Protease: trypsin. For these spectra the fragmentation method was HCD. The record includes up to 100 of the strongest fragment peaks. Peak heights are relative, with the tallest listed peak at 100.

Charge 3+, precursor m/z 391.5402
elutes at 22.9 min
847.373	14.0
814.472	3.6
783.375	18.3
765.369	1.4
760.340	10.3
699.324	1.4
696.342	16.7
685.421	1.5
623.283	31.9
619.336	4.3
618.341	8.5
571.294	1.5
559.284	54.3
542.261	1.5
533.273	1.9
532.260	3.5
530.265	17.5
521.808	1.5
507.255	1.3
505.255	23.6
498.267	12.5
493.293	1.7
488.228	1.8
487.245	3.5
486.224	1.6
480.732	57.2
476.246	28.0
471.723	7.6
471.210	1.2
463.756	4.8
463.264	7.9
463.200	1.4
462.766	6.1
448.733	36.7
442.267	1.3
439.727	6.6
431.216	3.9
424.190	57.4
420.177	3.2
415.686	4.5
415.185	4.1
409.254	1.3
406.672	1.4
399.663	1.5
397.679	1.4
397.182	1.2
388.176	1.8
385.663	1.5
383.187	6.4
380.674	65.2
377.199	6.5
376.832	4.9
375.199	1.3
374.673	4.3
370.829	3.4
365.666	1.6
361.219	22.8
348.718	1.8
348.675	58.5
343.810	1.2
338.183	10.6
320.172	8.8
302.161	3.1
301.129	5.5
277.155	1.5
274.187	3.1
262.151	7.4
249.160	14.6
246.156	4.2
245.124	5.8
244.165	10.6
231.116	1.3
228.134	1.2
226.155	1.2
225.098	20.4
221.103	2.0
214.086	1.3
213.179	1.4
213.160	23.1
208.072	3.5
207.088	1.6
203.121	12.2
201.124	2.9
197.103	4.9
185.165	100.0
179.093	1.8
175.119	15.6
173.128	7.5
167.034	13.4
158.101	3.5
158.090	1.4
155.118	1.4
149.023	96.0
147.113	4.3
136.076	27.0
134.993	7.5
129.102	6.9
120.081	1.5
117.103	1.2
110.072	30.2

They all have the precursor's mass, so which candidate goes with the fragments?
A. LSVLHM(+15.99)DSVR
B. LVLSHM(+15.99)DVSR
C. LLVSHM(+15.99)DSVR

LVLSHM(+15.99)DVSR, option B.

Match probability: 99%
Ion assignments:
* 110.072 = H immonium
* 158.090 = y1-NH3
* 173.128 = int LS-CO
* 175.119 = y1
* 185.165 = a2
* 197.103 = int SH-CO
* 201.124 = int LS
* 207.088 = int SH-H2O
* 213.160 = b2
* 225.098 = int SH
* 245.124 = y2-NH3
* 262.151 = y2
* 320.172 = int LSH-H2O
* 338.183 = int LSH
* 348.675 = y6-CH4SO++
* 361.219 = y3
* 380.674 = y6++
* 415.185 = y7-H2O++
* 424.190 = y7++
* 448.733 = y8-CH4SO++
* 471.723 = y8-H2O++
* 476.246 = y4
* 480.732 = y8++
* 498.267 = y9-CH4SO++
* 530.265 = y9++
* 559.284 = y5-CH4SO
* 623.283 = y5
* 696.342 = y6-CH4SO
* 760.340 = y6
* 783.375 = y7-CH4SO
* 847.373 = y7